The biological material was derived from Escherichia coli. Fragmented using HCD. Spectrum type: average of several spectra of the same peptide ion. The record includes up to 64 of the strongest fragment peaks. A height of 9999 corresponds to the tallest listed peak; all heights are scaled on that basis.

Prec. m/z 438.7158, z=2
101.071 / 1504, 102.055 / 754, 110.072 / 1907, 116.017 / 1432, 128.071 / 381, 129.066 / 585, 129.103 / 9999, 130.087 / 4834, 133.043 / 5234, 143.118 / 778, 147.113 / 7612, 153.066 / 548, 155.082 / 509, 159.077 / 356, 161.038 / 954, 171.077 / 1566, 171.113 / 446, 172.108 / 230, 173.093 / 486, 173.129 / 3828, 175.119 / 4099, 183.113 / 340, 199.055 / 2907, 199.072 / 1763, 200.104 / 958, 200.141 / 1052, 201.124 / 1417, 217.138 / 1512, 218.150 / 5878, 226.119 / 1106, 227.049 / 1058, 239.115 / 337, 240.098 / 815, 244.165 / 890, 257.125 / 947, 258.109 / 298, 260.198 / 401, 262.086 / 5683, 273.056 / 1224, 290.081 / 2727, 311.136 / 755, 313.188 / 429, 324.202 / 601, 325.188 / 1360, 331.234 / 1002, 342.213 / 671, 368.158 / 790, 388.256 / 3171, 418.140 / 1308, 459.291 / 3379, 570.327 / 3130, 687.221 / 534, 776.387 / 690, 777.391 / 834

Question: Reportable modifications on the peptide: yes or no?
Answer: Yes (carbamidomethylation on C1).

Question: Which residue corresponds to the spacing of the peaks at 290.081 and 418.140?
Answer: The gap equals 128.059 and corresponds to glutamine (Q), which has a residue mass of 128.059.

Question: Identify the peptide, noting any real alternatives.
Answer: C[+57.0215]EQAGIAK [secure]

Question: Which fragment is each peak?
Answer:
mz,ion
101.071,imm Q
102.055,imm E
129.066,AG internal
129.103,y1-H2O
130.087,y1-NH3
133.043,a1
143.118,GI-CO internal
147.113,y1
171.113,GI internal
172.108,QA-CO internal
200.104,QA internal
200.141,y2-H2O
201.124,y2-NH3
218.150,y2
240.098,EQ-H2O internal
257.125,QAG internal
258.109,EQ internal
262.086,a2
290.081,b2
313.188,AGIA internal
331.234,y3
388.256,y4
418.140,b3
459.291,y5
570.327,y6-NH3

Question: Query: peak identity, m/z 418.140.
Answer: That's b3 at m/z 418.140, in other words the first 3 residues (CEQ), charge 1+.

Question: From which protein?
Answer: Dihydropteroate synthase (folP, P0AC13), residues 172 to 179.